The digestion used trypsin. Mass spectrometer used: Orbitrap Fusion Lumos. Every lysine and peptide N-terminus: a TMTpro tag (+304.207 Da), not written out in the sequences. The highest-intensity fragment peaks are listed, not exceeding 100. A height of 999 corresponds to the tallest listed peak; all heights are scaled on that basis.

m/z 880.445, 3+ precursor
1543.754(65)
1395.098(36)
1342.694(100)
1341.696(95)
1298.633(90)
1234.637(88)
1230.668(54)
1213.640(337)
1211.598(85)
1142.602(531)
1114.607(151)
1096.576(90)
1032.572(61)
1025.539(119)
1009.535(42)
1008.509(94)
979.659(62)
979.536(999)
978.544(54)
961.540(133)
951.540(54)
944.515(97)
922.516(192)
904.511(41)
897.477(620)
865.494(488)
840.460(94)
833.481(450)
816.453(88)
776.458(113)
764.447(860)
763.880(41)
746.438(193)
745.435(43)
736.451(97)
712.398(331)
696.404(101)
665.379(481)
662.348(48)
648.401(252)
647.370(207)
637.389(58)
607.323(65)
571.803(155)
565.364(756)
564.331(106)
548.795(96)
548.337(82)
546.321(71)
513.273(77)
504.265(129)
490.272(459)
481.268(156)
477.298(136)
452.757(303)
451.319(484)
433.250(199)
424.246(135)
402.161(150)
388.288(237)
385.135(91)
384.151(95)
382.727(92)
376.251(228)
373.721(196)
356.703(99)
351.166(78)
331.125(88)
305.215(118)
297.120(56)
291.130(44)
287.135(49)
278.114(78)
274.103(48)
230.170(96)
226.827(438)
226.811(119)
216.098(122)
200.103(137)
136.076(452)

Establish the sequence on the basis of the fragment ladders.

The 3+ precursor ion, m/z 880.445, has neutral mass 2638.313 Da.

Beginning at water plus a proton (19.018), read the y ions from the C-terminus:
y1 451.319: +432.301 = K(+304.21)
y2 565.364: +114.045 = N
y3 712.398: +147.034 = M(+15.99)
y4 840.460: +128.062 = Q
y5 897.477: +57.017 = G
y6 1025.539: +128.062 = Q
y7 1096.576: +71.037 = A
y8 1211.598: +115.022 = D
y9 1298.633: +87.035 = S
From the final y ion to the full peptide (MH+): 1340.69 = residues not identified by this step

From a start of one proton (1.007), the b ions read from the N-terminal end:
b1 376.251: +375.244 = A with the terminal +304.21
b2 477.298: +101.047 = T
b3 564.331: +87.033 = S
b4 665.379: +101.048 = T
b5 764.447: +99.068 = V
b6 865.494: +101.047 = T
b7 922.516: +57.022 = G
b8 979.536: +57.020 = G
b9 1142.602: +163.066 = Y
b10 1213.640: +71.038 = A
b11 1341.696: +128.056 = Q
b13 1543.754: +202.058 = a gap that may be A + M, or C + V, or D + S (this step gives no order)

The matched peptide is ATSTVTGGYAQSDAQGQM[Oxidation]NK, calculated mass 2638.315 Da.

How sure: confident, 99%
What each peak is: 451.319 y1+ | 565.364 y2+ | 712.398 y3+ | 356.703 y3++ | 840.460 y4+ | 897.477 y5+ | 1025.539 y6+ | 513.273 y6++ | 1096.576 y7+ | 548.795 y7++ | 1211.598 y8+ | 1298.633 y9+ | 376.251 b1+ | 477.298 b2+ | 564.331 b3+ | 665.379 b4+ | 764.447 b5+ | 865.494 b6+ | 922.516 b7+ | 979.536 b8+ | 1142.602 b9+ | 1213.640 b10+ | 1341.696 b11+ | 1543.754 b13+ | 548.337 y2-NH3+ | 648.401 y3-CH4SO+ | 776.458 y4-CH4SO+ | 833.481 y5-CH4SO+ | 961.540 y6-CH4SO+ | 1008.509 y6-NH3+ | 1032.572 y7-CH4SO+ | 1234.637 y9-CH4SO+ | 546.321 b3-H2O+ | 647.370 b4-H2O+ | 746.438 b5-H2O+ | 904.511 b7-H2O+ | 736.451 a5+ | 951.540 a8+ | 1114.607 a9+ | 200.103 internal-AQ | 216.098 internal-QS | 274.103 internal-SDA | 278.114 internal-GGY | 287.135 internal-AQS | 331.125 internal-QSD | 402.161 internal-AQSD | 136.076 imm. Y | 305.215 whole tag | 1342.694 b11+ iso1